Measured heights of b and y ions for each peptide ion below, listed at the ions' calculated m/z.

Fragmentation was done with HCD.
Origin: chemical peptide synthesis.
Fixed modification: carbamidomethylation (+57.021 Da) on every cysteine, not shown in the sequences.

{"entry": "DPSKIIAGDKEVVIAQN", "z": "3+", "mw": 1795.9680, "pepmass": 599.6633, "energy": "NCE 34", "ions": [[133.061, 100, "y1"], [213.087, 9, "b2"], [261.119, 17, "y2"], [300.119, 9, "b3"], [332.156, 7, "y3"], [428.214, 16, "b4"], [445.241, 2, "y4"], [508.275, 1, "y9^2"], [541.298, 17, "b5"], [572.304, 1, "y11^2"], [577.806, 13, "b11^2"], [627.340, 19, "b12^2"], [654.382, 16, "b6"], [676.875, 16, "b13^2"], [685.388, 2, "y13^2"], [725.419, 10, "b7"], [733.417, 5, "b14^2"], [768.935, 1, "b15^2"], [782.441, 3, "b8"], [897.468, 5, "b9"], [900.515, 1, "y8"], [1025.563, 1, "b10"], [1154.605, 1, "b11"]]}

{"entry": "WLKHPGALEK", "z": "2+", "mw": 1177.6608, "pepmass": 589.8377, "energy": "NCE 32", "ions": [[147.113, 23, "y1"], [276.155, 10, "y2"], [300.171, 14, "b2"], [376.208, 8, "y7^2"], [389.239, 5, "y3"], [395.722, 2, "b7^2"], [428.266, 3, "b3"], [440.256, 16, "y8^2"], [452.264, 2, "b8^2"], [460.277, 3, "y4"], [496.798, 11, "y9^2"], [516.785, 5, "b9^2"], [517.298, 13, "y5"], [565.325, 6, "b4"], [614.351, 100, "y6"], [719.399, 2, "b6"], [751.410, 41, "y7"], [790.436, 3, "b7"], [879.505, 38, "y8"], [903.520, 5, "b8"], [992.589, 9, "y9"], [1032.562, 8, "b9"]]}

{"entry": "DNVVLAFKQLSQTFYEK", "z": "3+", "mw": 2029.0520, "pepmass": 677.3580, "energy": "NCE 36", "ions": [[147.113, 10, "y1"], [230.077, 100, "b2"], [329.146, 35, "b3"], [428.214, 6, "b4"], [439.219, 16, "y3"], [586.287, 9, "y4"], [612.335, 1, "b6"], [636.335, 7, "y10^2"], [709.869, 3, "y11^2"], [745.388, 6, "y12^2"], [801.930, 7, "y13^2"], [815.393, 5, "y6"], [851.464, 4, "y14^2"], [902.425, 23, "y7"], [1015.509, 18, "y8"], [1143.568, 17, "y9"], [1271.663, 8, "y10"], [1418.731, 1, "y11"], [1489.769, 1, "y12"]]}

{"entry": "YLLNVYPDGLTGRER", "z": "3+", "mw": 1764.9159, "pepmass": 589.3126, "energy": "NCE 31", "ions": [[175.119, 9, "y1"], [277.155, 38, "b2"], [390.239, 3, "b3"], [394.722, 36, "y7^2"], [452.236, 3, "y8^2"], [500.762, 37, "y9^2"], [504.282, 2, "b4"], [582.294, 57, "y10^2"], [603.350, 2, "b5"], [618.332, 2, "y5"], [631.828, 28, "y11^2"], [688.849, 74, "y12^2"], [745.392, 100, "y13^2"], [788.437, 10, "y7"], [801.934, 10, "y14^2"], [1000.517, 6, "y9"]]}

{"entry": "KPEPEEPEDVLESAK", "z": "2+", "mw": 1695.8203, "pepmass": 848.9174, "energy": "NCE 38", "ions": [[147.113, 62, "y1"], [218.150, 46, "y2"], [226.155, 59, "b2"], [305.182, 84, "y3"], [355.198, 68, "b3"], [404.198, 3, "b7^2"], [434.225, 48, "y4"], [468.719, 3, "b8^2"], [494.253, 9, "y9^2"], [547.309, 51, "y5"], [575.767, 11, "b10^2"], [581.293, 14, "b5"], [646.377, 39, "y6"], [671.822, 24, "y12^2"], [710.336, 57, "b6"], [761.404, 19, "y7"], [890.447, 9, "y8"], [936.431, 10, "b8"], [987.499, 100, "y9"], [1051.458, 77, "b9"], [1116.542, 22, "y10"], [1150.526, 57, "b10"], [1245.584, 11, "y11"], [1263.610, 16, "b11"], [1342.637, 54, "y12"], [1392.653, 6, "b12"], [1471.680, 6, "y13"], [1479.685, 4, "b13"], [1568.733, 8, "y14"]]}

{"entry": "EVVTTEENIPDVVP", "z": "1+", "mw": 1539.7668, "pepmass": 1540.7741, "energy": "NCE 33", "ions": [[229.118, 57, "b2"], [328.187, 70, "b3"], [429.234, 57, "y4"], [659.325, 57, "b6"], [788.367, 83, "b7"], [902.410, 74, "b8"], [1015.494, 100, "b9"]]}

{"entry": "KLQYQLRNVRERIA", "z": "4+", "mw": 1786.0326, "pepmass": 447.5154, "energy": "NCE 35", "ions": [[429.251, 2, "y7^2"], [473.272, 6, "y11^3"], [488.283, 1, "y4"], [515.958, 43, "y12^3"], [533.308, 2, "b4"], [553.653, 100, "y13^3"], [709.405, 2, "y11^2"]]}

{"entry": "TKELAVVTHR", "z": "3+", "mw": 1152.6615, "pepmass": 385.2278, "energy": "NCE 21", "ions": [[156.593, 2, "y2^2"], [175.119, 7, "y1"], [207.116, 12, "y3^2"], [230.150, 10, "b2"], [256.651, 28, "y4^2"], [272.160, 3, "b5^2"], [306.185, 11, "y5^2"], [312.178, 17, "y2"], [321.695, 5, "b6^2"], [341.703, 7, "y6^2"], [359.193, 4, "b3"], [371.229, 4, "b7^2"], [398.245, 6, "y7^2"], [413.226, 100, "y3"], [421.753, 2, "b8^2"], [462.767, 32, "y8^2"], [472.277, 4, "b4"], [490.282, 1, "b9^2"], [512.294, 71, "y4"], [526.814, 8, "y9^2"], [543.314, 44, "b5"], [611.362, 14, "y5"], [642.382, 54, "b6"], [682.399, 8, "y6"], [741.451, 5, "b7"]]}

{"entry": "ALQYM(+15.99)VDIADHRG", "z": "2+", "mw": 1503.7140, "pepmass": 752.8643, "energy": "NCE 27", "ions": [[185.128, 30, "b2"], [232.140, 10, "y2"], [313.187, 62, "b3"], [369.199, 100, "y3"], [476.250, 18, "b4"], [484.226, 25, "y4"], [515.243, 5, "y9^2"], [555.263, 46, "y5"], [596.774, 38, "y10^2"], [660.804, 52, "y11^2"], [668.347, 43, "y6"], [715.348, 5, "b12^2"], [717.346, 15, "y12^2"], [722.354, 16, "b6"], [783.374, 62, "y7"], [837.381, 16, "b7"], [882.443, 46, "y8"], [950.465, 5, "b8"], [1029.478, 43, "y9"], [1136.529, 5, "b10"], [1192.542, 52, "y10"], [1320.600, 7, "y11"]]}

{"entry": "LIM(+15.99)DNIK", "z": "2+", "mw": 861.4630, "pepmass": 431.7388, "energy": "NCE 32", "ions": [[147.113, 13, "y1"], [227.175, 13, "b2"], [260.197, 6, "y2"], [374.240, 16, "y3"], [375.197, 14, "y6^2"], [489.267, 21, "y4"], [603.281, 6, "b5"], [636.302, 100, "y5"], [749.386, 32, "y6"]]}